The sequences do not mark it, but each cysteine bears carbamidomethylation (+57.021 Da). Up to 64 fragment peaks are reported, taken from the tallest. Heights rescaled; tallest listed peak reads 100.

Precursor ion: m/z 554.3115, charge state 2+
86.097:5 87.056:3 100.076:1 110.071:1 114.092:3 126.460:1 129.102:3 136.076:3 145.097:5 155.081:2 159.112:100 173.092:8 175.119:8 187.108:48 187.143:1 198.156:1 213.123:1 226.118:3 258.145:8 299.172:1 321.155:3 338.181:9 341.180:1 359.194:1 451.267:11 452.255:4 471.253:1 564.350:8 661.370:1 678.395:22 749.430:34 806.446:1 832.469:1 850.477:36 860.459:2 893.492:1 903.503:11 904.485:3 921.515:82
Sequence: SVATANLLYR
Confidence in the match: near certain
Also possible: none close
PTMs: none; Calculated monoisotopic mass: 1106.6084 Da; Matched intensity: 95%; Backbone bonds with an ion: 8 of 9; Precursor neutral mass: 1106.608 Da; Order not shown by the fragments: S1-V2
Fragment matches: {"175.119": "y1", "338.181": "y2", "451.267": "y3", "564.350": "y4", "678.395": "y5", "749.430": "y6", "850.477": "y7", "921.515": "y8", "187.108": "b2", "258.145": "b3", "359.194": "b4", "321.155": "y2-NH3", "661.370": "y5-NH3", "832.469": "y7-H2O", "903.503": "y8-H2O", "904.485": "y8-NH3", "452.255": "y8-H2O 2+", "341.180": "b4-H2O", "159.112": "a2", "145.097": "internal-AT-CO", "155.081": "internal-AT-H2O", "173.092": "internal-AT", "299.172": "internal-ANL", "86.097": "imm(L/I)", "87.056": "imm(N)", "136.076": "imm(Y)"}

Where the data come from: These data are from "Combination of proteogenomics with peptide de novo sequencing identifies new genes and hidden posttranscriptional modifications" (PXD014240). Source organism: Sordaria macrospora. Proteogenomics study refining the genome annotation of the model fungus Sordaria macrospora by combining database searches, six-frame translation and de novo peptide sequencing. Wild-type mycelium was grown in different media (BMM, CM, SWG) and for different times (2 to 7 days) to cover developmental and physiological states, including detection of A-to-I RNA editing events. Sample conditions: strain: R19027 (wild type); genotype: wild type; genome: PRJNA391581; material: mycelium; time: 7 days; medium: BMM liquid medium; method: trypsin digestion, pH 8. Peptides were generated by digestion with trypsin.